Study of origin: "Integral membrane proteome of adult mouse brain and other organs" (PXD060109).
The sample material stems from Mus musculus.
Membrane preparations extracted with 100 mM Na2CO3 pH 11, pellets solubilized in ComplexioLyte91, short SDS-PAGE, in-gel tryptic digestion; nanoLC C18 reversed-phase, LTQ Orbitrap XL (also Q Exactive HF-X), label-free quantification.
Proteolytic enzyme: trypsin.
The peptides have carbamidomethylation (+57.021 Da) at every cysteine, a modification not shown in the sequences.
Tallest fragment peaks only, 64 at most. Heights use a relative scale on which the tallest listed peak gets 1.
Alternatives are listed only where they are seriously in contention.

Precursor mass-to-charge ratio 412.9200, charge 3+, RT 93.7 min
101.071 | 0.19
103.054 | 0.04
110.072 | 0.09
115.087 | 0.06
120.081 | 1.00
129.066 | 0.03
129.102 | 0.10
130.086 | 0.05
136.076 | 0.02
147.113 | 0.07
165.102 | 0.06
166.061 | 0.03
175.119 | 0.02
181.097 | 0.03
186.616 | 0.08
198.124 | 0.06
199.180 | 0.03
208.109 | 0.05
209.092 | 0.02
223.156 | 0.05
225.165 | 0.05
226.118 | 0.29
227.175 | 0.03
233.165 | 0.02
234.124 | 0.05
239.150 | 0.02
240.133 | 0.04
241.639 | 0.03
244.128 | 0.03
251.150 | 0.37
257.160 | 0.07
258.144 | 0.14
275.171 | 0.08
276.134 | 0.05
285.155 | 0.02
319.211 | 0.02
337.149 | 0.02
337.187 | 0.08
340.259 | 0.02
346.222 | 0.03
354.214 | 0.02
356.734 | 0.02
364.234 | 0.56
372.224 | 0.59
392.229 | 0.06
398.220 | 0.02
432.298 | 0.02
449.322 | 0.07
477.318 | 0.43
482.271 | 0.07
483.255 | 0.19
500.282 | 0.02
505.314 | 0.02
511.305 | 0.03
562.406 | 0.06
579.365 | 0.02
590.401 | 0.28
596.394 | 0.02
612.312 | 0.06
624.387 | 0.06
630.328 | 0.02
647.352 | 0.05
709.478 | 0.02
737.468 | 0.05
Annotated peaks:
147.11,y1
275.17,y2
372.22,y3
186.62,y3^2
500.28,y4
647.35,y5
251.15,b2
364.23,b3
477.32,b4
590.40,b5
737.47,b6
129.10,y1-H2O
130.09,y1-NH3
257.16,y2-H2O
258.14,y2-NH3
354.21,y3-H2O
482.27,y4-H2O
483.26,y4-NH3
630.33,y5-NH3
346.22,b3-H2O
223.16,a2
449.32,a4
562.41,a5
709.48,a6
198.12,internal-QP-CO
199.18,internal-II-CO
226.12,internal-QP
227.18,internal-II
276.13,internal-FQ
340.26,internal-IIL
101.07,immonium Q
110.07,immonium H
120.08,immonium F
Proposed sequence: LHIILFQPQK - 0.99
PTMs: none
Molecular formula: C60H97N15O13
Calculated mass: 1235.7390 Da
Error: -0.7 ppm
Explained intensity: 83%
Bond coverage: 8 of 9
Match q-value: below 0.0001
Protein match: Metabotropic glutamate receptor 2 (Grm2, Q14BI2)
Position in protein: 814-823
Taxon: Mus musculus
Stretches of unproven order: L1-H2